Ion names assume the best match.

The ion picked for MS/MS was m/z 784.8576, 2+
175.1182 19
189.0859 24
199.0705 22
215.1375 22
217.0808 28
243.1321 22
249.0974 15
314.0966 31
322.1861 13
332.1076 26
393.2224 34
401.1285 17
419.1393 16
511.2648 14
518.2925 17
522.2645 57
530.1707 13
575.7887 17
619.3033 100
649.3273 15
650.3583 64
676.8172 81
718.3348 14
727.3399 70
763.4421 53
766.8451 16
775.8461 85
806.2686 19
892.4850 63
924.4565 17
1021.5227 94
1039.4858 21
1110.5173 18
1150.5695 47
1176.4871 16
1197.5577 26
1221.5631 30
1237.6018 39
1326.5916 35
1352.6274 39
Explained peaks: {"175.1182": "y1", "322.1861": "y2", "393.2224": "y3", "522.2645": "y4", "650.3583": "y5", "763.4421": "y6", "892.4850": "y7", "1021.5227": "y8", "511.2648": "y8²⁺", "1150.5695": "y9", "575.7887": "y9²⁺", "1237.6018": "y10", "619.3033": "y10²⁺", "1352.6274": "y11", "676.8172": "y11²⁺", "727.3399": "y12²⁺", "217.0808": "b2", "332.1076": "b3", "419.1393": "b4", "806.2686": "b7", "1176.4871": "b10", "718.3348": "y12-H2O²⁺", "199.0705": "b2-H2O", "314.0966": "b3-H2O", "401.1285": "b4-H2O", "530.1707": "b5-H2O", "189.0859": "a2", "775.8461": "precursor-H2O²⁺", "215.1375": "EL-CO internal", "243.1321": "EL internal"}
Peptide call: DTDSEEELKEAFR
Est. probability: 0.99
PTMs: none | Chemical formula: C65H101N17O28 | Monoisotopic mass: 1567.7002 Da | Share of listed intensity explained: 85%

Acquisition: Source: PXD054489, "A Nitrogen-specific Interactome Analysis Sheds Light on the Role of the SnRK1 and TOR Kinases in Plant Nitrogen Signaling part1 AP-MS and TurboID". Source organism: Arabidopsis thaliana. Conditions of this sample: strain: PSB-D cell culture; material: cell suspension culture cells. The peptides come from proteins digested with trypsin. Acquisition instrument: Q Exactive.